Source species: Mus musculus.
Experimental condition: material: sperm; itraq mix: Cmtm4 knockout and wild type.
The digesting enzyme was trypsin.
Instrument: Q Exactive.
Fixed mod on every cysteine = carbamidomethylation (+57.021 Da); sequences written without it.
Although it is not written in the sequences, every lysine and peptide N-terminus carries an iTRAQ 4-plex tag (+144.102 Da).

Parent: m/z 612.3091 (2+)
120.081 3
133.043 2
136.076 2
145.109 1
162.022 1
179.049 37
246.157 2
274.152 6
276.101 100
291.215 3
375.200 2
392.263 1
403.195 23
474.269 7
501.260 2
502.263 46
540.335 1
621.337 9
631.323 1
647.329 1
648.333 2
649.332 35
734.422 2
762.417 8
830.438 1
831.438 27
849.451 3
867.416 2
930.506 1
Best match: EEVFLSVPC - high
Modified residues: only the fixed ones
Monoisotopic mass: 1222.6026 Da
Error: +0.9 ppm
Share of listed intensity explained: 95%
Backbone bonds with an ion: 8 of 8
Protein match: L-lactate dehydrogenase (Ldhal6b, Q8BVP2)
Location: 335-343
Peptide ends: one end was not made by the enzyme
Residues whose order the peaks leave open: none
Ion assignments:
276.10 y2
502.26 b3
179.05 y1
649.33 b4
831.44 b6-H2O
403.20 b2
621.34 a4
762.42 b5
474.27 a3
274.15 b1
849.45 b6
120.08 Imm-F
375.20 a2
734.42 a5
246.16 a1
133.04 Imm-C(cam)
631.32 b4-H2O
145.11 whole tag
930.51 b7-H2O